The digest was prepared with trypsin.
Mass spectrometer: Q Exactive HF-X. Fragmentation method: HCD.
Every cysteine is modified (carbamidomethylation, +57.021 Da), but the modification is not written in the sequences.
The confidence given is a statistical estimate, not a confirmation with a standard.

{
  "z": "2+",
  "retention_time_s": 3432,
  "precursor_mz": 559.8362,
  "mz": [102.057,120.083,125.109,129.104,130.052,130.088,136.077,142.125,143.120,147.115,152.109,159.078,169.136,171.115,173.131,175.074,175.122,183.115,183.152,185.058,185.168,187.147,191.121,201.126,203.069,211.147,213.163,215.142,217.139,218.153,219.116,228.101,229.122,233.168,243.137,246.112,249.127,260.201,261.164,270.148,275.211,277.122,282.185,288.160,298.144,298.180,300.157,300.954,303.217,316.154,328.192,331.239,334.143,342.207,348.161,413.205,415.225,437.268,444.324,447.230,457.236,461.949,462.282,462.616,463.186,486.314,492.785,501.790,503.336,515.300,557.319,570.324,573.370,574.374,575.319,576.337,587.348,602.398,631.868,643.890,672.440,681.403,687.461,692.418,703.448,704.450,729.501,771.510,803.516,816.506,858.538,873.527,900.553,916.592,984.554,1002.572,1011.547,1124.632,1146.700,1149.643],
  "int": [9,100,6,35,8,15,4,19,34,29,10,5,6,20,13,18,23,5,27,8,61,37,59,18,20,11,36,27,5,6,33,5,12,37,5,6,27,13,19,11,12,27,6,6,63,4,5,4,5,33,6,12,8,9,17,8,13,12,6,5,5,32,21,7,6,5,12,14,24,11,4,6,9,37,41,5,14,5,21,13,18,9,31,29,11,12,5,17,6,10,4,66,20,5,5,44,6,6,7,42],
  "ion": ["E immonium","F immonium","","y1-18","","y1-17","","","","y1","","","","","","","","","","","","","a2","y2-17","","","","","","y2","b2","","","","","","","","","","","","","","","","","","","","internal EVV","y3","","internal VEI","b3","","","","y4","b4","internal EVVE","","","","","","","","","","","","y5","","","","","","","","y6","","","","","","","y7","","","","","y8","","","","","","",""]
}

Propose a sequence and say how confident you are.
AFEVVEILAK
Chance of being right: 99%

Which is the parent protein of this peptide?
Putative hemin import ATP-binding protein HrtA (MX635_06320, A0AAW8R8A3, Carnobacterium divergens), residues 180 to 189 (other genes whose proteins hold it: 2).

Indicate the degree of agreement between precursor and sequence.
The m/z calculates to 559.8264, so the error is +17.4 ppm.